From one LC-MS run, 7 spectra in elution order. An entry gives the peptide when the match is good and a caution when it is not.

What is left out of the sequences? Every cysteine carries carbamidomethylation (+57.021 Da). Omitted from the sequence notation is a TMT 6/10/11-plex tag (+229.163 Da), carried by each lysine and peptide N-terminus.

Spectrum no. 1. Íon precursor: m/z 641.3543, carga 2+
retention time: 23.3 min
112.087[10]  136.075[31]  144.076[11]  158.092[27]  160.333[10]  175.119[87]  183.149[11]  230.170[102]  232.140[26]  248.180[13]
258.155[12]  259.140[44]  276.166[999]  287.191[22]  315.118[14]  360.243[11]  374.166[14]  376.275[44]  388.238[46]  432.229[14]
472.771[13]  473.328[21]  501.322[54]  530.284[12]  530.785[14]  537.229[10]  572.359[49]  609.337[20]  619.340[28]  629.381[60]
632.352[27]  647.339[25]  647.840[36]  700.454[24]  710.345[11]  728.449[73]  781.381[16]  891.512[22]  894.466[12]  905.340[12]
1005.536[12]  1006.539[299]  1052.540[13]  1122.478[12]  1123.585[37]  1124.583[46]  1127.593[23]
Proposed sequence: GTIAGVYDTR [confident]
Modifications: only the fixed ones | Mass error: +1.0 ppm | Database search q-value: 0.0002 | Protein match: Endolytic murein transglycosylase (mltG, A0ABX6NL25)
Peak identities: 175.119 y1, 276.166 y2, 710.345 y6, 781.381 y7, 894.466 y8, 287.191 b1, 388.238 b2, 501.322 b3, 572.359 b4, 629.381 b5, 728.449 b6, 891.512 b7, 1006.539 b8, 158.092 y1-NH3, 258.155 y2-H2O, 259.140 y2-NH3, 374.166 y3-NH3, 537.229 y4-NH3, 360.243 a2, 473.328 a3, 700.454 a6, 632.352 parent-H2O 2+, 112.087 Imm-R-NH3, 136.075 Imm-Y, 230.170 whole tag

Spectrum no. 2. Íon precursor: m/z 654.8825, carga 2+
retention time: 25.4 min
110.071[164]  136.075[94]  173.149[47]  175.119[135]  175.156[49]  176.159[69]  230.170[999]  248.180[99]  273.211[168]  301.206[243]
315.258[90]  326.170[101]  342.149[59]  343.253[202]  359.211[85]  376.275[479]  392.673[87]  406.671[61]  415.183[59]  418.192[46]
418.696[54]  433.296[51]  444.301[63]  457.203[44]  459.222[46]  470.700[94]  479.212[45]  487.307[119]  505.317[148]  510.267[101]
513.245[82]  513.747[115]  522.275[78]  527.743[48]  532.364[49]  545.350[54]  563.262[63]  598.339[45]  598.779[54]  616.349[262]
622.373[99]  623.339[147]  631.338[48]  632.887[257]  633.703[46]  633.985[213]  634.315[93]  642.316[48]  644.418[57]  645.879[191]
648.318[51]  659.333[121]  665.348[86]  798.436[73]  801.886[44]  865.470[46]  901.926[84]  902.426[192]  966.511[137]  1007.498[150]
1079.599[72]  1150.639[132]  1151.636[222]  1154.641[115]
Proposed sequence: LTTVCEK [confident]
Modifications: only the fixed ones | Mass error: -1.5 ppm | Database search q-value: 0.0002
Peak identities: 376.275 y1, 505.317 y2, 665.348 y3, 865.470 y5, 966.511 y6, 343.253 b1, 444.301 b2, 545.350 b3, 644.418 b4, 487.307 y2-H2O, 648.318 y3-NH3, 315.258 a1, 645.879 parent-H2O 2+, 230.170 whole tag

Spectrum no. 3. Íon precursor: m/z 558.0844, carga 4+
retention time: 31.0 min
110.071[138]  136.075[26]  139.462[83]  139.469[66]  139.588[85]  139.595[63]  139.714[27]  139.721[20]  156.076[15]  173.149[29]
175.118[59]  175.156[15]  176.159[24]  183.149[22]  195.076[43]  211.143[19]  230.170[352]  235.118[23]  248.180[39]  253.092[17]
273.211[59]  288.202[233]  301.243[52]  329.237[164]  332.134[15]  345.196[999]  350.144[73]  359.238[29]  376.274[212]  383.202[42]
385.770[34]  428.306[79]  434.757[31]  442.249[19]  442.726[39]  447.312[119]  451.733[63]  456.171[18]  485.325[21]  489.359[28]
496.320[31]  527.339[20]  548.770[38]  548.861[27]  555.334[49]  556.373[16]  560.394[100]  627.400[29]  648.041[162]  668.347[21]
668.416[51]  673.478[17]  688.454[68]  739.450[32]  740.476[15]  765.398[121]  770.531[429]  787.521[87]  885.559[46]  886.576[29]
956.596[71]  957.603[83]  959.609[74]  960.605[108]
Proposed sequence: RPVLTYGLKPENDLR [tentative]
Peak identities: 175.118 y1, 288.202 y2, 496.320 b9 3+, 648.041 b13 3+, 136.075 Imm-Y, 230.170 whole tag
Another precursor seems to contribute: VVGAALK, 2+, precursor 558.38. Ions: 376.274 y1, 428.306 b2, 485.325 b3, 489.359 y2, 560.394 y3, 627.400 b5, 688.454 y5, 787.521 y6

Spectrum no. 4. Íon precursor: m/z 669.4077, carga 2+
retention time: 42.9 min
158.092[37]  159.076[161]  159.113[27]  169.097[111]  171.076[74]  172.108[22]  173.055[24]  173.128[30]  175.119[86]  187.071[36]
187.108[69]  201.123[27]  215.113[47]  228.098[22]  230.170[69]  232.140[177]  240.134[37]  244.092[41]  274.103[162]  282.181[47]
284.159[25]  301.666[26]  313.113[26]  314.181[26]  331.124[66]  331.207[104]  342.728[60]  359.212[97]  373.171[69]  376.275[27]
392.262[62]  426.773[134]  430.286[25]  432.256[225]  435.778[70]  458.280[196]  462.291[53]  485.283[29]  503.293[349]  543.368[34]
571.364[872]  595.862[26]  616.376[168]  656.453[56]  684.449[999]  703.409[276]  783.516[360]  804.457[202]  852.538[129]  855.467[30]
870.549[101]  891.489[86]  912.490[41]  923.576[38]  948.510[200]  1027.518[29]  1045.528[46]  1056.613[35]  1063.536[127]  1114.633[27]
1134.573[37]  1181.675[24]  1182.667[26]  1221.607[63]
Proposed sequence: ELLETFK [tentative] or TFRSLSAVAR selected as M+1 [doubtful]
Another sequence also explains some of the peaks.
Peak identities (top candidate): 376.275 y1, 359.212 b1, 230.170 whole tag
Another precursor seems to contribute: EVLIVSADGSTSLATVGR, 3+, precursor 668.71. Ions: 175.119 y1, 232.140 y2, 331.207 y3, 432.256 y4, 458.280 b2, 503.293 y5, 571.364 b3, 616.376 y6, 684.449 b4, 703.409 y7, 783.516 b5, 804.457 y8, 870.549 b6, 891.489 y9, 948.510 y10, 1056.613 b8, 1063.536 y11, 1134.573 y12, 1221.607 y13

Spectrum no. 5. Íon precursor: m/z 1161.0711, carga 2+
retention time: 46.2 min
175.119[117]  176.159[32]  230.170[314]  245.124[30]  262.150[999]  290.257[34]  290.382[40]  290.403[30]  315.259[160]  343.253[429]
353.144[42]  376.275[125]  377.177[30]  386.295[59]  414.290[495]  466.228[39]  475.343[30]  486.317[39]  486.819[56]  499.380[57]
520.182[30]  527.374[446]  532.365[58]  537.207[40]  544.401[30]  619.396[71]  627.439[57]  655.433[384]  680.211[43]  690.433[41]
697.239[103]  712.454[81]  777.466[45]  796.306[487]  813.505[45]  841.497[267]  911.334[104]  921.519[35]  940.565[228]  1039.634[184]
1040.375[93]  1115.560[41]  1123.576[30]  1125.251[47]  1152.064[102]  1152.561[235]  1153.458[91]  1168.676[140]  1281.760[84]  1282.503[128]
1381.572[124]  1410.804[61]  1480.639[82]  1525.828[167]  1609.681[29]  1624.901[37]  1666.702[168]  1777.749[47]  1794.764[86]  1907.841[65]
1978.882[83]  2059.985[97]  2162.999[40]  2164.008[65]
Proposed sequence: LALQGEVVEIEDVCCDSR [confident]
Modifications: only the fixed ones | Mass error: +1.5 ppm | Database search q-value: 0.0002 | Protein match: GAF domain-containing protein (DQK91_11215, A0A6P1ZK94)
Peak identities: 175.119 y1, 262.150 y2, 377.177 y3, 537.207 y4, 697.239 y5, 796.306 y6, 911.334 y7, 1040.375 y8, 1153.458 y9, 1282.503 y10, 1381.572 y11, 1480.639 y12, 1609.681 y13, 1666.702 y14, 1794.764 y15, 1907.841 y16, 1978.882 y17, 343.253 b1, 414.290 b2, 527.374 b3, 655.433 b4, 712.454 b5, 841.497 b6, 940.565 b7, 1039.634 b8, 1168.676 b9, 1281.760 b10, 1410.804 b11, 1525.828 b12, 1624.901 b13, 2059.985 b16, 245.124 y2-NH3, 520.182 y4-NH3, 680.211 y5-NH3, 1777.749 y15-NH3, 315.259 a1, 386.295 a2, 499.380 a3, 627.439 a4, 813.505 a6, 1152.064 parent-H2O 2+, 1152.561 parent-NH3 2+, 230.170 whole tag

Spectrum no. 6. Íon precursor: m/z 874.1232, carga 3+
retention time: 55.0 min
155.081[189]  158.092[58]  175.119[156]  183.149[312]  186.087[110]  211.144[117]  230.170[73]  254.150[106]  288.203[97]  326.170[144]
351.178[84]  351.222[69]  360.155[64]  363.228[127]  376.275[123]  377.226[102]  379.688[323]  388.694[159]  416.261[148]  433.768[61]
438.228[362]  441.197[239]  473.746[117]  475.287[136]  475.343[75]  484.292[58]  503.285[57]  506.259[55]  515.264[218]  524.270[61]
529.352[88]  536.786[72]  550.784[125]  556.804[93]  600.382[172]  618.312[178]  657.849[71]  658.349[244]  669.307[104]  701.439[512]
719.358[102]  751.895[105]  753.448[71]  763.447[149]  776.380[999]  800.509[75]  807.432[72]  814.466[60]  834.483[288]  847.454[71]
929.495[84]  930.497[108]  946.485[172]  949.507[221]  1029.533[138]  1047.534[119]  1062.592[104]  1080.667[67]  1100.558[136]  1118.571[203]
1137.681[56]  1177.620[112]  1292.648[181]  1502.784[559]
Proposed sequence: AAMDTGVATAPIDDLDAYALQLR [confident]
Modifications: only the fixed ones | Mass error: +2.3 ppm | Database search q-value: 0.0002 | Protein match: Malate dehydrogenase (DQK91_21620, A0A6P1ZBZ7)
Peak identities: 175.119 y1, 288.203 y2, 416.261 y3, 600.382 y5, 763.447 y6, 834.483 y7, 949.507 y8, 1062.592 y9, 1177.620 y10, 1292.648 y11, 1502.784 y13, 751.895 y13 2+, 503.285 b3, 618.312 b4, 719.358 b5, 776.380 b6, 946.485 b8, 1047.534 b9, 1118.571 b10, 158.092 y1-NH3, 1100.558 b10-H2O, 475.287 a3, 183.149 internal-PI-CO, 211.144 internal-PI, 326.170 internal-PID, 441.197 internal-PIDD, 669.307 internal-PIDDLD, 230.170 whole tag

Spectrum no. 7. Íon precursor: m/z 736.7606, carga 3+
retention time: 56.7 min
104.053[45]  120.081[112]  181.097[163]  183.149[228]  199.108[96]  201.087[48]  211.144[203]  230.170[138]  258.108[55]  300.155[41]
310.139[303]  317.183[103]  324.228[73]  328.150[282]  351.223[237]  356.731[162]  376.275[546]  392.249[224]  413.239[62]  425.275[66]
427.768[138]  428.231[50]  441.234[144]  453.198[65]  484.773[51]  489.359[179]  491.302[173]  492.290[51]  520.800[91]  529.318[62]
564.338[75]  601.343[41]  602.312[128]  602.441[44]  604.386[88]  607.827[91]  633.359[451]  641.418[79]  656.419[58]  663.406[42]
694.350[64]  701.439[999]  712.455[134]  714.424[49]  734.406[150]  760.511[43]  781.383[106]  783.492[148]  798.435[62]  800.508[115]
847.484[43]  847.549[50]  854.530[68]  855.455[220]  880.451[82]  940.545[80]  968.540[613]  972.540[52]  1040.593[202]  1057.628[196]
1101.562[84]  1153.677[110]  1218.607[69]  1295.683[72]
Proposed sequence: ELELTDGNLFSGTLLK [fairly confident]
Modifications: only the fixed ones | Mass error: +6.5 ppm | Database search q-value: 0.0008 | Protein match: Outer membrane protein assembly factor BamA (bamA, A0A6P1ZCM2)
Peak identities: 376.275 y1, 489.359 y2, 602.441 y3, 760.511 y5, 847.549 y6, 601.343 b3, 714.424 b4, 1101.562 b8, 120.081 Imm-F, 230.170 whole tag
Another precursor seems to contribute: LLAEMGAGMDIVSGGELYR, 3+, precursor 737.72. Ions: 656.419 b4, 694.350 y6, 781.383 y7, 880.451 y8, 972.540 b8, 1218.607 b10

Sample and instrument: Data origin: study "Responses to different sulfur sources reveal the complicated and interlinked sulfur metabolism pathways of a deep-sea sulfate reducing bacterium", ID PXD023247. Derived from Oceanidesulfovibrio marinus. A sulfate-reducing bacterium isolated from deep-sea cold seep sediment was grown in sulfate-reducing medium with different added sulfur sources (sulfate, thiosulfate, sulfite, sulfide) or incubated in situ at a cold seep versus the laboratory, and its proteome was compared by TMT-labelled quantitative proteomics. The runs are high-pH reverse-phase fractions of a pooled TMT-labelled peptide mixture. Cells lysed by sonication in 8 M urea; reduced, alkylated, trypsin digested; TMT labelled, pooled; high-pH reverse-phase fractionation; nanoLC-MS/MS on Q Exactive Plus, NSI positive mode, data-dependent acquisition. Sample details: run type: fraction series; strain: CS1; material: cells. Protease: trypsin. Instrument = Q Exactive Plus; fragmentation = HCD.